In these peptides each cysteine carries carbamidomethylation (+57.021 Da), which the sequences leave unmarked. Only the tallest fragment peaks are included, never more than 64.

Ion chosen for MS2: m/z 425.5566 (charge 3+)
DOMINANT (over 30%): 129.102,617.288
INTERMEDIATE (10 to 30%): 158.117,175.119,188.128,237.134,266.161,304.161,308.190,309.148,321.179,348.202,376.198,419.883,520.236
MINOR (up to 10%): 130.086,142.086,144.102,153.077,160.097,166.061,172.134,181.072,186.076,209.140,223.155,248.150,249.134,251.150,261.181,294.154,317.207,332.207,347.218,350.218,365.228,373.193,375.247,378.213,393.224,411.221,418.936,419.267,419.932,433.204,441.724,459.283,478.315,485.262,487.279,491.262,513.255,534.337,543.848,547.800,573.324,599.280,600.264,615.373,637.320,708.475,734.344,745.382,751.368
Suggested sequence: [+43.0058]-HLVHKPSEER
How sure: 99%
Other possibilities: none in contention
Mods: carbamylation on the N-terminus
Chemical formula: C54H87N19O17
Monoisotopic mass: 1273.6527 Da
Species: Homo sapiens
Observed mass: 1273.648 Da
Fragment annotation: a1 (153.08), y1 (175.12), b1 (181.07), int VH-CO (209.14), int VH (237.13), a2 (266.16), b2 (294.15), y2 (304.16), y5++ (309.15), b5-NH3++ (321.18), int LVH (350.22), a3 (365.23), y6++ (373.19), b3 (393.22), prec-NH3+++ (419.88), y3 (433.20), y7++ (441.72), int LVHK (478.32), y8++ (491.26), y4 (520.24), y9++ (547.80), y5-H2O (599.28), y5-NH3 (600.26), y5 (617.29), y6 (745.38)

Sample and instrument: Sample from Homo sapiens. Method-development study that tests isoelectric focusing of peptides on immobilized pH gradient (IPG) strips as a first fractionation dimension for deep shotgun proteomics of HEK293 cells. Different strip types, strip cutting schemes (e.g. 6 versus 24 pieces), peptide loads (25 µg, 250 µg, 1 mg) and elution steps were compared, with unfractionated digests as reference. Proteins were digested with trypsin. Precursor fragmentation: HCD.